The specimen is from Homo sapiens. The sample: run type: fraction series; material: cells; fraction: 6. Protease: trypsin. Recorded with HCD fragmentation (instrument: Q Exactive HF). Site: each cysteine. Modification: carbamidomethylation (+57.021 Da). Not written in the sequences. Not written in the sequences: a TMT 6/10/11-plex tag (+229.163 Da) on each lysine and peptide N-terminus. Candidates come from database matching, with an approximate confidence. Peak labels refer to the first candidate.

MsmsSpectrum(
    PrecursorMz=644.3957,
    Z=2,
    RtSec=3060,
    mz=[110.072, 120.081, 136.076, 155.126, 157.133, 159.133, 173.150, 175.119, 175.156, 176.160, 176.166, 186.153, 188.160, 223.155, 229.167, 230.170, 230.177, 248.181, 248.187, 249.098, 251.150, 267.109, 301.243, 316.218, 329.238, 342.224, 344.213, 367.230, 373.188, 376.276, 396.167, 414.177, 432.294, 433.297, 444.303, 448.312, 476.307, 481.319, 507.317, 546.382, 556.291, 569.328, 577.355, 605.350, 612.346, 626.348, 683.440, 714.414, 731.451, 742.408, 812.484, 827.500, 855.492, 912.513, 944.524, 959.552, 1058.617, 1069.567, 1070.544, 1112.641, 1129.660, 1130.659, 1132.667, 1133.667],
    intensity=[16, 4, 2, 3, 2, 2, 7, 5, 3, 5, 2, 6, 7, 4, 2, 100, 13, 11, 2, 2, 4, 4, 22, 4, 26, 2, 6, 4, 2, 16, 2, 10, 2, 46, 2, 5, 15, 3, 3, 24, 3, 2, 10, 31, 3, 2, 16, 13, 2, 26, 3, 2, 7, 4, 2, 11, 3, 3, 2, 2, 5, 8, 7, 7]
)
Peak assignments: 110.072: imm. H | 120.081: imm. F | 223.155: HI-CO internal | 230.170: tag ion | 249.098: EH-H2O internal | 251.150: HI internal | 267.109: EH internal | 301.243: a1 | 329.238: b1 | 342.224: y4²⁺ | 376.276: y1 | 396.167: FEH-H2O internal | 414.177: FEH internal | 433.297: y2 | 448.312: a2 | 476.307: b2 | 546.382: y3 | 577.355: a3 | 605.350: b3 | 683.440: y4 | 714.414: a4 | 742.408: b4 | 812.484: y5 | 827.500: a5 | 855.492: b5 | 912.513: b6 | 959.552: y6
Interpretation: VFEHIGK, probability 99%
PTMs: only the fixed ones
Monoisotopic mass: 1286.7753 Da
Mass error: +1.2 ppm
Share of listed intensity explained: 74%
Bonds covered: 6 of 6
Observed mass: 1286.777 Da
Order taken from the database: none